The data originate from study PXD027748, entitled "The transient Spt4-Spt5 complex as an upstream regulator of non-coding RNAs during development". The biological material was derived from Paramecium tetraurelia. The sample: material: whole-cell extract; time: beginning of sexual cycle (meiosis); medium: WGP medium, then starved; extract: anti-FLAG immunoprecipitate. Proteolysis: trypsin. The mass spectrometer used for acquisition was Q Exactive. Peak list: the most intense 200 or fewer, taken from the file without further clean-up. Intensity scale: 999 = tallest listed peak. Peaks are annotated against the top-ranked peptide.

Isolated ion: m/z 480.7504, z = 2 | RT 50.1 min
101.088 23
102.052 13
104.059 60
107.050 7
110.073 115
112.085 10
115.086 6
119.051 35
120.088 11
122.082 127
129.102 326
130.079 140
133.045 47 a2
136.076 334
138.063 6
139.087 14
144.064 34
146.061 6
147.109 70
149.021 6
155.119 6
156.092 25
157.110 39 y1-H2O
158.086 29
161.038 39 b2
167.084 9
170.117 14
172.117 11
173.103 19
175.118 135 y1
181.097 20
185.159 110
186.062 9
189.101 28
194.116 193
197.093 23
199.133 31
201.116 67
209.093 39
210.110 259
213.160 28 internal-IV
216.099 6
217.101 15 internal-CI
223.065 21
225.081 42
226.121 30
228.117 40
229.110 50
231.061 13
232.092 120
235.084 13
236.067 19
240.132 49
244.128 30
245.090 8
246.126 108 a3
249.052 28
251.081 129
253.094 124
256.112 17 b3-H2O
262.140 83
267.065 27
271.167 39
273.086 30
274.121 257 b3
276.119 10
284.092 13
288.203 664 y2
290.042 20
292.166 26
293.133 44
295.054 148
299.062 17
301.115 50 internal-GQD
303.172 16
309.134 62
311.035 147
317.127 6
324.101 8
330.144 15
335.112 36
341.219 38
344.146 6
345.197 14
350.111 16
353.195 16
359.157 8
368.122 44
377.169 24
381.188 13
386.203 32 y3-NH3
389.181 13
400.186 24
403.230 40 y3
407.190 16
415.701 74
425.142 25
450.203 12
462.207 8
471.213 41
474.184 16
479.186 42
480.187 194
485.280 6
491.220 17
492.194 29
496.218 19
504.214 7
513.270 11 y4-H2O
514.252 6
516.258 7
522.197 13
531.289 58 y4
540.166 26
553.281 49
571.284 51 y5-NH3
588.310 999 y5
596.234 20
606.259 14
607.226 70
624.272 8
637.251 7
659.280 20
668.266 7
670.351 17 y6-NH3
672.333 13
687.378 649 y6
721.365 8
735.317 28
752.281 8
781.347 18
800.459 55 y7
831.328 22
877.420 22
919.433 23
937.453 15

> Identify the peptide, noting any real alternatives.
GCIVGQDIR (99%)

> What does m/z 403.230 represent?
You are looking at y3 at m/z 403.230, which corresponds to the last 3 residues (DIR), charge 1+.

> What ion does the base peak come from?
Identity of m/z 588.310: y5 - the last 5 residues (GQDIR), charge 1+.